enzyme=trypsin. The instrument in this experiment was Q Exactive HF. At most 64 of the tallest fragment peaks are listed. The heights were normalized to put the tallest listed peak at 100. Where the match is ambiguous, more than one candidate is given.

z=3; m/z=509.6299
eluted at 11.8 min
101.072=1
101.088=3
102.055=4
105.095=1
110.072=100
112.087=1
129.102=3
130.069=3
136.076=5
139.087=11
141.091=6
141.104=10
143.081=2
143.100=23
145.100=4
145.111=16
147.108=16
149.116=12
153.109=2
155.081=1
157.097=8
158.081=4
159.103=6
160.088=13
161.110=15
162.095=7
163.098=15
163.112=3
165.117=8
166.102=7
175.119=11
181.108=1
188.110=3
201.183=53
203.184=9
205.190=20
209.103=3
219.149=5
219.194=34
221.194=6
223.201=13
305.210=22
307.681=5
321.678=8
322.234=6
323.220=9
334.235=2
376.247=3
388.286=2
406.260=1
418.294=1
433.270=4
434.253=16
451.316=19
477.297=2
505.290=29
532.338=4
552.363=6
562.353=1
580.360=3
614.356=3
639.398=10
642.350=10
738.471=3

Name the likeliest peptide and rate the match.
[iTRAQ8plex]-EAHFVSTK[iTRAQ8plex] [0.99]

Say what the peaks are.
102.06 is imm(E); 110.07 is imm(H); 305.21 is whole tag; 321.68 is b3++; 406.26 is a1; 434.25 is b1; 451.32 is y1; 477.30 is a2; 505.29 is b2; 552.36 is y2; 614.36 is a3; 639.40 is y3; 642.35 is b3; 738.47 is y4